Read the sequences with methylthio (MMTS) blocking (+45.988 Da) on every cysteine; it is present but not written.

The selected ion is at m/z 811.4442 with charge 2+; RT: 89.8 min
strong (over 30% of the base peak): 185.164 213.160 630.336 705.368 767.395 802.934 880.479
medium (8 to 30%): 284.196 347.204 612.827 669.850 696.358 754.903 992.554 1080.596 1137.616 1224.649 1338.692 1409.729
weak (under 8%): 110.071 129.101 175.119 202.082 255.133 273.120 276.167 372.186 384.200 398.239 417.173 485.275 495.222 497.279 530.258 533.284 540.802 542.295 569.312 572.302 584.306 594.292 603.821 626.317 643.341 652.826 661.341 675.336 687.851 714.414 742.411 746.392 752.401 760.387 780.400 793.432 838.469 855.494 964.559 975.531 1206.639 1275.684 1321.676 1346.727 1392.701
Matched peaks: y1 = 175.119 | y2 = 276.167 | y3 = 347.204 | y4 = 533.284 | y5 = 630.336 | y6 = 767.395 | y7 = 880.479 | y9 = 1080.596 | y9^2 = 540.802 | y10 = 1137.616 | y10^2 = 569.312 | y11 = 1224.649 | y11^2 = 612.827 | y12 = 1338.692 | y12^2 = 669.850 | y13 = 1409.729 | y13^2 = 705.368 | y14^2 = 754.903 | b2 = 213.160 | b3 = 284.196 | b4 = 398.239 | b5 = 485.275 | b6 = 542.295 | b8 = 742.411 | b9 = 855.494 | b10 = 992.554 | b12 = 1275.684 | b13 = 1346.727 | y11-H2O = 1206.639 | y11-H2O^2 = 603.821 | y12-NH3 = 1321.676 | y12-NH3^2 = 661.341 | y13-NH3 = 1392.701 | y13-H2O^2 = 696.358 | y14-NH3^2 = 746.392 | b9-NH3 = 838.469 | b10-NH3 = 975.531 | a2 = 185.164 | a8 = 714.414 | a10 = 964.559 | parent-NH3^2 = 802.934 | NS internal = 202.082 | ANS internal = 273.120 | VANS internal = 372.186 | imm. H = 110.071
Top hit: IVANSGSILHPWATR
How sure: 0.99
Monoisotopic mass: 1620.8736 Da
Precursor mass error: +0.1 ppm
Share of listed intensity explained: 93%
Species: Heligmosomoides polygyrus

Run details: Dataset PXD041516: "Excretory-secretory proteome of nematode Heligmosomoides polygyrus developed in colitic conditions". The sample was sourced from Heligmosomoides polygyrus bakeri. Sample conditions: material: excretory-secretory products; time: L4 stage (6 days post infection). Digestion: trypsin. Source instrument: LTQ Orbitrap Elite.